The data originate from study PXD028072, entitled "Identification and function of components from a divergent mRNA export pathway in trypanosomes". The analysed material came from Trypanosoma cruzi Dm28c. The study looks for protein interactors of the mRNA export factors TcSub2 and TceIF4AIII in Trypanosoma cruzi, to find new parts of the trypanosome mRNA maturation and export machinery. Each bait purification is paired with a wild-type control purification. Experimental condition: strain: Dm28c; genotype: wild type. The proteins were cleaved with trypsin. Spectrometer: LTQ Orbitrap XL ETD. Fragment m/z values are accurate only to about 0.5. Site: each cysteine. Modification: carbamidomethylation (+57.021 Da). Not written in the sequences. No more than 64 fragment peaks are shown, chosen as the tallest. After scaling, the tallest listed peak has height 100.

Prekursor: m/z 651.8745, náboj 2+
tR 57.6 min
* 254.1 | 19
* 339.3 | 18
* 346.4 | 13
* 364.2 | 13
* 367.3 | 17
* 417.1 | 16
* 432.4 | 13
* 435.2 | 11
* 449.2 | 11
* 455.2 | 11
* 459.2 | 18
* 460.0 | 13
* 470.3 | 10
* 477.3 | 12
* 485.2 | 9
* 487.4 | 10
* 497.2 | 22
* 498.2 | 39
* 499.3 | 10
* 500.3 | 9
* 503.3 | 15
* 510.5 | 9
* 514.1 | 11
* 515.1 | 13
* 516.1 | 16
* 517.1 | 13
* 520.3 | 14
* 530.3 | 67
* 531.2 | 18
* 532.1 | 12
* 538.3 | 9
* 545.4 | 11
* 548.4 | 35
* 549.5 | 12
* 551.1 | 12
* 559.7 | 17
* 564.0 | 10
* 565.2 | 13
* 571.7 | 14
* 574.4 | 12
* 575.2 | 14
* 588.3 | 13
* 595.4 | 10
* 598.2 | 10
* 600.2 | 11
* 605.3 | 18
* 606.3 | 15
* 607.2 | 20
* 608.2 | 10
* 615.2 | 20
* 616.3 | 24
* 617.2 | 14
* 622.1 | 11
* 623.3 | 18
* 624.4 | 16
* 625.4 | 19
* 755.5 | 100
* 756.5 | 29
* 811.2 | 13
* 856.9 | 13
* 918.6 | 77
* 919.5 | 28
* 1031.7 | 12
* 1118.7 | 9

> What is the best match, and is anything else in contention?
ALSLYLPIQER (firm, 99%)

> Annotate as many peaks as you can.
254.1: b3-H2O
367.3: b4-H2O
432.4: y3
530.3: b5-H2O
531.2: b5-H2O 13C
545.4: y4
548.4: b5
549.5: b5 13C
625.4: y5-NH3
755.5: y6
756.5: y6 13C
918.6: y7
919.5: y7 13C
1031.7: y8
1118.7: y9

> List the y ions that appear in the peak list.
y3, y4, y6, y7, y8 and y9.